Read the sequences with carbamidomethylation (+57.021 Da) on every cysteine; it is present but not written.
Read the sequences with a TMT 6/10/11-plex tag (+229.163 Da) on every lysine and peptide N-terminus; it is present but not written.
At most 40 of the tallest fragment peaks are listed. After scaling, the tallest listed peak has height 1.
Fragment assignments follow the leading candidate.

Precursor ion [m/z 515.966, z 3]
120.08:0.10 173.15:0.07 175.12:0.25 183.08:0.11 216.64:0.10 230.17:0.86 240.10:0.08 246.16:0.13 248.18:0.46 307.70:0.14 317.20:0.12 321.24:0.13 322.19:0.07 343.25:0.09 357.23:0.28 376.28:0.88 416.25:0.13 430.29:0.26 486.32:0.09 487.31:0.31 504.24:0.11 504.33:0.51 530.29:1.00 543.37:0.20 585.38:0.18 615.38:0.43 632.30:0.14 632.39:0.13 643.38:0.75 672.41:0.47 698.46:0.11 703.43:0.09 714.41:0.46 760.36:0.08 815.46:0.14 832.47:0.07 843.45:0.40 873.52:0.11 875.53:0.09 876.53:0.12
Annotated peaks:
- y1, 376.28
- y2, 504.33
- y3, 632.39
- y4, 703.43
- y5, 832.47
- b1, 416.25
- b2, 530.29
- b3, 643.38
- b4, 714.41
- b5, 843.45
- y2-H2O, 486.32
- y2-NH3, 487.31
- a3, 615.38
- a5, 815.46
- whole tag, 230.17
Potential peptides:
1. WNLAEAQQK: near certain, 99%
Elemental formula: C64[13C]8H114N16[15N]2O19
Calculated monoisotopic mass: 1544.8717 Da
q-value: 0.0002
From protein: Hsp90 co-chaperone Cdc37-like 1 (CDC37L1, Q7L3B6)
Taxon: Homo sapiens
Neutral mass: 1544.876 Da
Residues whose order the peaks leave open: none

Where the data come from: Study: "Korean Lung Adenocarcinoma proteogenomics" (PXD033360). The sample is from Homo sapiens. The sample: material: lung tissue; clinical group: never-smoker lung adenocarcinoma without EGFR or ALK alteration; extract: tryptic peptides, high-pH reversed-phase fraction, global proteome; fraction: 10. Enzyme used for proteolysis: trypsin. The instrument was Q Exactive, and the fragmentation method was HCD.